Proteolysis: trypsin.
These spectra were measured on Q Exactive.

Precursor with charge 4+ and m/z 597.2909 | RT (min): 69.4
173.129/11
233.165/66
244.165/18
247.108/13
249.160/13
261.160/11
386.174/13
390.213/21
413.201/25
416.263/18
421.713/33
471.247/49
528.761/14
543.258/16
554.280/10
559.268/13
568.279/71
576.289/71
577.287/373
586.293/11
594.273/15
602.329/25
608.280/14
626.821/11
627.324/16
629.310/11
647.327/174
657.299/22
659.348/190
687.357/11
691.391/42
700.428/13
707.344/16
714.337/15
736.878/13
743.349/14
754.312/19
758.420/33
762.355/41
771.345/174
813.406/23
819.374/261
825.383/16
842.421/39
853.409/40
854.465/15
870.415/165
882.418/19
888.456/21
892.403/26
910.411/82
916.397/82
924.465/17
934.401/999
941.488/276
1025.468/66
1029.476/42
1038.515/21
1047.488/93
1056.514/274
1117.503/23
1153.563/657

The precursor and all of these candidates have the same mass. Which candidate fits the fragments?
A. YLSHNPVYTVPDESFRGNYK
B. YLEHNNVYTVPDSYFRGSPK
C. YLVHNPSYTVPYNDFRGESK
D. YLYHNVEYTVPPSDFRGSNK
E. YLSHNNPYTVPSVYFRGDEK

The answer is B. b and y ions that find a matching peak: 1 for A, 14 for B, 1 for C, 2 for D and 1 for E.

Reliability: 0.99
Fragment matches:
- 244.165: y2
- 249.160: a2
- 386.174: b6^2+
- 413.201: int. TVPD
- 471.247: y8^2+
- 528.761: y9^2+
- 543.258: b4
- 568.279: y10-H2O^2+
- 577.287: y10^2+
- 626.821: y11^2+
- 627.324: y11^2+ isotope
- 629.310: a5
- 657.299: b5
- 691.391: y6
- 714.337: b12-H2O^2+
- 743.349: a6
- 754.312: b6-NH3
- 771.345: b6
- 842.421: a7
- 870.415: b7
- 924.465: y8-NH3
- 941.488: y8
- 1056.514: y9
- 1117.503: b9-NH3
- 1153.563: y10